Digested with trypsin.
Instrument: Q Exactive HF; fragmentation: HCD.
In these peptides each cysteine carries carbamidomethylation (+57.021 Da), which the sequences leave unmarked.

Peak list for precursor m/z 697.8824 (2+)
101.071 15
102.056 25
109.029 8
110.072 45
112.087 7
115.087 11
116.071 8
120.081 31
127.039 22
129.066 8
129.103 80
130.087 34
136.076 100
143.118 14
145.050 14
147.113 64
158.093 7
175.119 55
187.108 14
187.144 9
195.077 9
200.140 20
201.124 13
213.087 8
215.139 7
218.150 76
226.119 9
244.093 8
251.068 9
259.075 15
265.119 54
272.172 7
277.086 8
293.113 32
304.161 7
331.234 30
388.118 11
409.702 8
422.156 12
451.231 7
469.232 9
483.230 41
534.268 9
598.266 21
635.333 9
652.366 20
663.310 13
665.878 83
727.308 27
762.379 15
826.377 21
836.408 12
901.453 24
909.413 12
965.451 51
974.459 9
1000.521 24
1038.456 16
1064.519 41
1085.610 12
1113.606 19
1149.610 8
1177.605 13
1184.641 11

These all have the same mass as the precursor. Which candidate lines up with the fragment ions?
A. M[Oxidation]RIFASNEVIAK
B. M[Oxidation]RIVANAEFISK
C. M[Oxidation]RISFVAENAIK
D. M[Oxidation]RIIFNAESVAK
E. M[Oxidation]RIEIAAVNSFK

A

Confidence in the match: confident
Peak assignments: 102.056 Imm-E, 112.087 Imm-R-NH3, 120.081 Imm-F, 129.103 y1-H2O, 130.087 y1-NH3, 147.113 y1, 200.140 y2-H2O, 201.124 y2-NH3, 218.150 y2, 331.234 y3, 409.702 b7-H2O 2+, 483.230 b8 2+, 635.333 b5, 665.878 precursor-CH4SO 2+, 836.408 b7, 901.453 b8-CH4SO, 965.451 b8, 1000.521 b9-CH4SO, 1064.519 b9, 1113.606 b10-CH4SO, 1149.610 a10, 1177.605 b10, 1184.641 b11-CH4SO